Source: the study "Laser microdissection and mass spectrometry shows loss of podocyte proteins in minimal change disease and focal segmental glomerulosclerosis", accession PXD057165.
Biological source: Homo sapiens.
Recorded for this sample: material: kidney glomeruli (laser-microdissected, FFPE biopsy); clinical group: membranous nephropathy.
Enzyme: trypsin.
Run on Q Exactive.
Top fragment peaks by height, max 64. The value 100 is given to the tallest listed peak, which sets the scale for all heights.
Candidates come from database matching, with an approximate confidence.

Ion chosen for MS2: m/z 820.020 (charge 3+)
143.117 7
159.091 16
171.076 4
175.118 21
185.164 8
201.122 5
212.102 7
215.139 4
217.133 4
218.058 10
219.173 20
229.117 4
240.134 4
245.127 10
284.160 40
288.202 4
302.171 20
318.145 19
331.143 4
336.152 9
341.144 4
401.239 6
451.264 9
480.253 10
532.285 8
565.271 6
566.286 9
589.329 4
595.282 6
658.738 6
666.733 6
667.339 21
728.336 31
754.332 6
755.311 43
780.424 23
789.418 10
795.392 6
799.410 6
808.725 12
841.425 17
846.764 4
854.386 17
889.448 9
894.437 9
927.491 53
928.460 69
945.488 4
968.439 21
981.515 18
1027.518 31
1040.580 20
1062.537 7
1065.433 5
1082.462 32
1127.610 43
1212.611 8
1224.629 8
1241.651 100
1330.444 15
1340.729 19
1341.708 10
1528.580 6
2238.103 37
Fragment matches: y1+ (175.118); y2-NH3+ (245.127); b3-H2O+ (318.145); b3+ (336.152); y4+ (480.253); y5+ (595.282); y6+ (755.311); y7+ (854.386); y8+ (968.439); y9-NH3+ (1065.433); y9+ (1082.462)
Top hit: FSTMPFMFC[Carbamidomethyl]NINNVC[Carbamidomethyl]N[Deamidated]FASR
Match probability: 0.90
Modified residues: carbamidomethylation on C9, carbamidomethylation on C15 and deamidation on N16
Molecular formula: C107H156N28O31S4
Theoretical neutral mass: 2457.0374 Da
Intensity explained: 19%
Species: Homo sapiens
Precursor neutral mass: 2457.038 Da